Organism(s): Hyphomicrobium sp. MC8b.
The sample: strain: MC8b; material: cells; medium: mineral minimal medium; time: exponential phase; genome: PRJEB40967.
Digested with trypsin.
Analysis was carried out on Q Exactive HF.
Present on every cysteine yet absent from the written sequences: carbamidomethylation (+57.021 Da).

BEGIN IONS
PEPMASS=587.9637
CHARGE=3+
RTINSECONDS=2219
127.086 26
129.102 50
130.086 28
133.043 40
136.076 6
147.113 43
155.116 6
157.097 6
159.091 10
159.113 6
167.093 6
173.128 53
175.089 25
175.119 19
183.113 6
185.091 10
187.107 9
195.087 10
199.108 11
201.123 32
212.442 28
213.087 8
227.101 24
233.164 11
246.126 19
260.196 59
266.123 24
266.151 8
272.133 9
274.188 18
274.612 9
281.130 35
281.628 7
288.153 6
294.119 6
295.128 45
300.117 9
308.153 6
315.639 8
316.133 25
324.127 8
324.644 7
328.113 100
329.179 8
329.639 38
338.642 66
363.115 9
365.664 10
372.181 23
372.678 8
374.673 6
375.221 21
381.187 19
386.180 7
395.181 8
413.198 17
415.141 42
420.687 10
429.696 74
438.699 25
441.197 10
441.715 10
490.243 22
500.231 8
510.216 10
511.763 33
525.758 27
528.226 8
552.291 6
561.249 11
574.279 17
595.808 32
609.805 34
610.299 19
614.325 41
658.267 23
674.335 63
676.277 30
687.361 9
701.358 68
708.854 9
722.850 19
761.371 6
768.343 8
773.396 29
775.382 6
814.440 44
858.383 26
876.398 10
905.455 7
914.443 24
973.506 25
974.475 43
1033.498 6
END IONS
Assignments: 129.102 y1-H2O, 130.086 y1-NH3, 147.113 y1, 260.196 y2, 266.123 b3, 288.153 SIS internal, 295.128 b6²⁺, 300.117 SPD internal, 324.127 GHE internal, 328.113 PDD internal, 329.639 b7-H2O²⁺, 338.642 b7²⁺, 375.221 y3, 386.180 b8-H2O²⁺, 395.181 b8²⁺, 415.141 SPDD internal, 429.696 b9-H2O²⁺, 438.699 b9²⁺, 441.197 PDDL internal, 490.243 y4, 658.267 b7-H2O, 674.335 y6, 676.277 b7, 773.396 y7, 858.383 b9-H2O, 876.398 b9, 973.506 y9
Plausible peptides: {"AGHEGHSISLVSPDDLK": "secure, 99%"}
Molecular formula: C75H120N22O27 | Monoisotopic mass: 1760.8693 Da | Precursor error: -0.0 ppm | Backbone bonds with an ion: 11 of 16 | From protein: DEAD-box ATP-dependent RNA helicase RhpA (SAMN04488557_0951, A0A1I7N0V1)